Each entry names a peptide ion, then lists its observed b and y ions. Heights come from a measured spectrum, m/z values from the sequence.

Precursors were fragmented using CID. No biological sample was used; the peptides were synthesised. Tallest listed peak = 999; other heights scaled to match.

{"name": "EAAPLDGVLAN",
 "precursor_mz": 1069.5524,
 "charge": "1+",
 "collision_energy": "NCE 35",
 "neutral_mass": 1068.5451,
 "ions": [[317.1819, 5, "y3"], [369.1768, 10, "b4"], [473.2718, 26, "y5"], [482.2609, 103, "b5"], [588.2988, 47, "y6"], [597.2878, 70, "b6"], [654.3093, 24, "b7"], [701.3828, 2, "y7"], [753.3777, 363, "b8"], [798.4356, 721, "y8"], [866.4618, 461, "b9"], [869.4727, 165, "y9"], [937.4989, 999, "b10"], [940.5098, 4, "y10"]]}

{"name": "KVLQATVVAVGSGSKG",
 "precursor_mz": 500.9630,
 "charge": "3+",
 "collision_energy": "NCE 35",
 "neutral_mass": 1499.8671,
 "ions": [[174.5975, 4, "y4++"], [246.6243, 16, "y6++"], [270.6788, 46, "b5++"], [331.6770, 55, "y8++"], [370.7369, 66, "b7++"], [430.7455, 47, "y10++"], [435.2198, 260, "y5"], [455.7896, 142, "b9++"], [469.3133, 117, "b4"], [481.2693, 19, "y11++"], [492.2412, 283, "y6"], [516.7878, 238, "y12++"], [533.8346, 218, "b11++"], [540.3504, 89, "b5"], [577.3506, 178, "b12++"], [591.3097, 293, "y7"], [605.8613, 75, "b13++"], [637.3591, 41, "y14++"], [641.3981, 108, "b6"], [649.3774, 317, "b14++"], [662.3468, 176, "y8"], [686.8934, 262, "y15++"], [713.4248, 999, "b15++"], [740.4665, 270, "b7"], [761.4152, 80, "y9"], [839.5349, 145, "b8"], [860.4836, 8, "y10"], [910.5720, 195, "b9"], [961.5313, 1, "y11"], [1009.6404, 17, "b10"], [1032.5684, 1, "y12"], [1066.6619, 2, "b11"], [1153.6940, 1, "b12"], [1160.6270, 1, "y13"], [1210.7155, 1, "b13"], [1297.7474, 1, "b14"]]}

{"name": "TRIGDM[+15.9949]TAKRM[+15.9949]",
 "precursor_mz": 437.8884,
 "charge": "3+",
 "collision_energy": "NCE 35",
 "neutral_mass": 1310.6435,
 "ions": [[166.0532, 32, "y1"], [186.1237, 3, "b3++"], [214.6344, 1, "b4++"], [225.6283, 17, "y3++"], [258.1561, 55, "b2"], [261.1469, 43, "y4++"], [272.1479, 9, "b5++"], [311.6707, 78, "y5++"], [322.1544, 68, "y2"], [345.6656, 37, "b6++"], [371.2401, 23, "b3"], [385.1884, 665, "y6++"], [428.2616, 40, "b4"], [431.7080, 999, "b8++"], [442.7019, 5, "y7++"], [450.2493, 128, "y3"], [471.2126, 44, "y8++"], [495.7555, 38, "b9++"], [521.2864, 113, "y4"], [527.7546, 91, "y9++"], [543.2885, 846, "b5"], [573.8060, 87, "b10++"], [622.3341, 65, "y5"], [690.3239, 40, "b6"], [769.3695, 1, "y6"], [791.3716, 20, "b7"], [862.4088, 14, "b8"], [990.5037, 3, "b9"]]}

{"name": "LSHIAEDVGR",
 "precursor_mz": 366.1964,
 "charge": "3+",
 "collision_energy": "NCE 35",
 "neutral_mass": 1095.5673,
 "ions": [[166.1080, 54, "y3++"], [175.1190, 34, "y1"], [201.1234, 70, "b2"], [223.6215, 93, "y4++"], [226.1368, 15, "b4++"], [232.1404, 999, "y2"], [261.6554, 131, "b5++"], [288.1428, 33, "y5++"], [323.6614, 54, "y6++"], [326.1767, 341, "b6++"], [331.2088, 458, "y3"], [338.1823, 131, "b3"], [380.2034, 15, "y7++"], [383.6901, 322, "b7++"], [433.2243, 165, "b8++"], [446.2358, 586, "y4"], [448.7329, 58, "y8++"], [451.2664, 53, "b4"], [461.7351, 4, "b9++"], [492.2489, 613, "y9++"], [522.3035, 116, "b5"], [575.2784, 153, "y5"], [646.3155, 34, "y6"], [651.3461, 150, "b6"], [759.3995, 29, "y7"], [766.3730, 205, "b7"]]}

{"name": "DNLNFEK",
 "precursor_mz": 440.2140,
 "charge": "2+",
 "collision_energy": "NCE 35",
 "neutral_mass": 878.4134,
 "ions": [[147.1128, 213, "y1"], [230.0771, 578, "b2"], [269.1370, 1, "y4++"], [276.1554, 105, "y2"], [343.1612, 197, "b3"], [382.7005, 80, "y6++"], [423.2238, 999, "y3"], [457.2041, 50, "b4"], [537.2667, 833, "y4"], [604.2725, 51, "b5"], [650.3508, 960, "y5"], [733.3151, 126, "b6"], [764.3937, 6, "y6"]]}

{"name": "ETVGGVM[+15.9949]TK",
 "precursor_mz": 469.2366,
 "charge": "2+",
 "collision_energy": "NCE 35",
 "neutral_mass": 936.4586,
 "ions": [[147.1128, 42, "y1"], [231.0975, 64, "b2"], [248.1605, 127, "y2"], [276.1465, 2, "y5++"], [304.6573, 8, "y6++"], [330.1660, 41, "b3"], [354.1915, 656, "y7++"], [387.1874, 29, "b4"], [395.1959, 875, "y3"], [404.7153, 274, "y8++"], [444.2089, 14, "b5"], [494.2643, 243, "y4"], [543.2773, 21, "b6"], [551.2858, 466, "y5"], [608.3073, 999, "y6"], [690.3127, 7, "b7"], [707.3756, 225, "y7"], [791.3604, 21, "b8"], [808.4233, 17, "y8"]]}

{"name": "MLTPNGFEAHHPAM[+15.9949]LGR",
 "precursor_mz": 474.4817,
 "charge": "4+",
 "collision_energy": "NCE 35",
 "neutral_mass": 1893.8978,
 "ions": [[173.1159, 5, "y3++"], [175.1190, 5, "y1"], [232.1404, 4, "y2"], [245.1318, 173, "b2"], [266.4744, 2, "y7+++"], [282.1521, 1, "y5++"], [312.1607, 6, "y8+++"], [330.6785, 133, "y6++"], [335.8398, 42, "y9+++"], [345.2245, 12, "y3"], [346.1795, 73, "b3"], [378.8539, 16, "y10+++"], [399.2080, 30, "y7++"], [412.5257, 5, "b11+++"], [427.8767, 40, "y11+++"], [443.2323, 6, "b4"], [444.8766, 8, "b12+++"], [446.8839, 50, "y12+++"], [467.7374, 28, "y8++"], [484.8982, 41, "y13+++"], [492.2599, 50, "y4"], [503.2560, 115, "y9++"], [517.5675, 999, "b14+++"], [555.2621, 4, "b15+++"], [557.2752, 4, "b5"], [563.2970, 6, "y5"], [567.7773, 121, "y10++"], [574.2693, 3, "b16+++"], [614.2966, 20, "b6"], [618.2849, 23, "b11++"], [641.3115, 17, "y11++"], [660.3497, 43, "y6"], [669.8222, 33, "y12++"], [702.3299, 2, "b13++"], [726.8437, 22, "y13++"], [761.3651, 6, "b7"], [775.3701, 88, "y14++"], [775.8476, 88, "b14++"], [797.4087, 6, "y7"], [825.8939, 1, "y15++"], [832.3896, 1, "b15++"], [890.4077, 4, "b8"], [934.4676, 1, "y8"], [961.4448, 1, "b9"], [1005.5047, 1, "y9"]]}

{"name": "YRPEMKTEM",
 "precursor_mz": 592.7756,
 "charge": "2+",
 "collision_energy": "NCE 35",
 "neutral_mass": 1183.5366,
 "ions": [[273.6372, 1, "b4++"], [279.1009, 30, "y2"], [320.1457, 331, "y5++"], [320.1717, 331, "b2"], [339.1574, 1, "b5++"], [380.1486, 74, "y3"], [403.2049, 34, "b6++"], [417.2245, 11, "b3"], [433.1933, 12, "y7++"], [453.7287, 197, "b7++"], [508.2436, 88, "y4"], [511.2439, 21, "y8++"], [518.2501, 699, "b8++"], [546.2671, 410, "b4"], [639.2841, 157, "y5"], [677.3076, 303, "b5"], [768.3267, 4, "y6"], [805.4025, 999, "b6"], [865.3794, 299, "y7"], [906.4502, 161, "b7"], [1021.4805, 3, "y8"], [1035.4928, 19, "b8"]]}

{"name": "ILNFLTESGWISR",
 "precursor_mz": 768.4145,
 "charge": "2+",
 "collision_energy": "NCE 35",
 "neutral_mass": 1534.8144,
 "ions": [[227.1754, 18, "b2"], [262.1510, 156, "y2"], [341.2183, 86, "b3"], [353.1876, 1, "y6++"], [375.2350, 327, "y3"], [468.2327, 1, "y8++"], [488.2867, 199, "b4"], [524.7747, 6, "y9++"], [561.3143, 230, "y4"], [598.3090, 6, "y10++"], [601.3708, 218, "b5"], [618.3358, 466, "y5"], [655.3304, 135, "y11++"], [702.4185, 86, "b6"], [705.3679, 503, "y6"], [711.8724, 21, "y12++"], [831.4611, 86, "b7"], [834.4105, 413, "y7"], [918.4931, 127, "b8"], [935.4581, 999, "y8"], [975.5146, 57, "b9"], [1048.5422, 431, "y9"], [1161.5939, 127, "b10"], [1195.6106, 153, "y10"], [1274.6780, 136, "b11"], [1309.6536, 152, "y11"], [1361.7100, 33, "b12"], [1422.7375, 5, "y12"]]}

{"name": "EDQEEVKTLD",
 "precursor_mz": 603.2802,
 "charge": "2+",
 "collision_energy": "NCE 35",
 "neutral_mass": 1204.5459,
 "ions": [[245.0768, 18, "b2"], [247.1288, 65, "y2"], [288.1736, 2, "y5++"], [348.1765, 70, "y3"], [373.1354, 40, "b3"], [417.2162, 8, "y7++"], [429.6956, 12, "b7++"], [476.2715, 999, "y4"], [480.2195, 57, "b8++"], [481.2455, 143, "y8++"], [502.1780, 71, "b4"], [536.7615, 444, "b9++"], [538.7590, 26, "y9++"], [575.3399, 393, "y5"], [631.2206, 91, "b5"], [704.3825, 227, "y6"], [730.2890, 411, "b6"], [833.4251, 163, "y7"], [858.3840, 84, "b7"], [959.4316, 179, "b8"], [961.4836, 34, "y8"], [1072.5157, 57, "b9"], [1076.5106, 1, "y9"]]}